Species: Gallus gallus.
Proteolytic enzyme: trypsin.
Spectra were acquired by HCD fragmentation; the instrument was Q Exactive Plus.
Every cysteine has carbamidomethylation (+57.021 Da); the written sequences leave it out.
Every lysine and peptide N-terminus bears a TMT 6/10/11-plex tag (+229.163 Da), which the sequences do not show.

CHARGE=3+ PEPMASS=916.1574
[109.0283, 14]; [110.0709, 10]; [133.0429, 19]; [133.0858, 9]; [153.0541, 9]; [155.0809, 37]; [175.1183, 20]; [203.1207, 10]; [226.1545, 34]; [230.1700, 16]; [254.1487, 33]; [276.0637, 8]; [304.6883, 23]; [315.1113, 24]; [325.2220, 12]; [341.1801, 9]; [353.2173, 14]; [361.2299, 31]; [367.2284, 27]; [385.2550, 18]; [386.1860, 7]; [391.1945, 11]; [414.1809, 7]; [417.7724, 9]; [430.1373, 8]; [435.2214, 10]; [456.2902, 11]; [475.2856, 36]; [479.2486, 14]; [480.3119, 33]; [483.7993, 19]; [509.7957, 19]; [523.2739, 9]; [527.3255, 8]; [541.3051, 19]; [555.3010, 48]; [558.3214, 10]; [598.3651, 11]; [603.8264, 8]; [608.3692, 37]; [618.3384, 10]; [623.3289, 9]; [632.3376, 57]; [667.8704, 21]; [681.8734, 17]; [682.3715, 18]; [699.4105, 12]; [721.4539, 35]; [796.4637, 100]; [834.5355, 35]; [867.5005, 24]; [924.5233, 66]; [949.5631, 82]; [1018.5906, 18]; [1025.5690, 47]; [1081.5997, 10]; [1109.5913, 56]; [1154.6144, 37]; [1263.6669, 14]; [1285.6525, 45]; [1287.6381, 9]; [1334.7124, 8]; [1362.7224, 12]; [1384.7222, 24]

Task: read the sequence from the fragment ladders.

At charge 3+, a precursor m/z of 916.1574 gives a neutral mass of 2745.450 Da.

Take water plus a proton (19.018) as the start and read the y series from the C-terminus:
y1 175.1183: +156.1005 = R
y3 385.2550: +210.1367 = possibly L/I + P
y4 456.2902: +71.0352 = A
y5 527.3255: +71.0353 = A
y6 598.3651: +71.0396 = A
y7 699.4105: +101.0454 = T
y8 796.4637: +97.0532 = P
y9 867.5005: +71.0368 = A
y10 924.5233: +57.0228 = G
y11 1025.5690: +101.0457 = T
y12 1154.6144: +129.0454 = E
y13 1285.6525: +131.0381 = M
y14 1384.7222: +99.0697 = V
Between the last y ion and the whole peptide (MH+): 1361.74 = a gap, not read here

In the b series, reading runs from the N-terminus and begins at a proton (1.007):
b1 367.2284: +366.2211 = H with the terminal +229.16
b2 480.3119: +113.0835 = L/I
b3 608.3692: +128.0573 = Q
b4 721.4539: +113.0847 = L/I
b5 834.5355: +113.0816 = L/I
b6 949.5631: +115.0276 = D
b7 1109.5913: +160.0282 = C(+57.02)
b9 1263.6669: +154.0756 = possibly G + P

Given the precursor mass, the b ion at 1263.6669 and the y ion at 1384.7222 break bonds that are 99.08 apart: V

From these steps alone: HLQLLDC[154.0756]VVMETGAPTAAA[210.1367]R. Read L as L or I.

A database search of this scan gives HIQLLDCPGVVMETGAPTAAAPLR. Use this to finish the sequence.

154.0756: PG, 154.074 by calculation
210.1367: PL, 210.137 by calculation
Whole peptide: calculated 2745.451 Da, measured 2745.450.

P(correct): 99%
Fragment matches: 796.4637 y8+, 949.5631 b6+, 924.5233 y10+, 632.3376 b9++, 1109.5913 b7+, 555.3010 b7++, 1025.5690 y11+, 1285.6525 y13+, 1154.6144 y12+, 608.3692 b3+, 155.0809 internal PG, 475.2856 b6++, 721.4539 b4+, 834.5355 b5+, 480.3119 b2+, 254.1487 internal PGV, 361.2299 b4++, 367.2284 b1+, 1384.7222 y14+, 867.5005 y9+, 315.1113 internal CPG, 304.6883 b3++, 175.1183 y1+, 133.0429 imm(C(cam)), 385.2550 y3+, 682.3715 b10++ isotope, 681.8734 b10++, 230.1700 cleaved tag, 353.2173 internal PGVV, 1263.6669 b9+, 699.4105 y7+, 456.2902 y4+, 598.3651 y6+, 1081.5997 a7+, 110.0709 imm(H), 341.1801 internal APTA, 623.3289 b9-H2O++, 417.7724 b5++, 603.8264 b8++, 527.3255 y5+, 276.0637 internal DC, 430.1373 internal DCPG, 414.1809 internal CPGV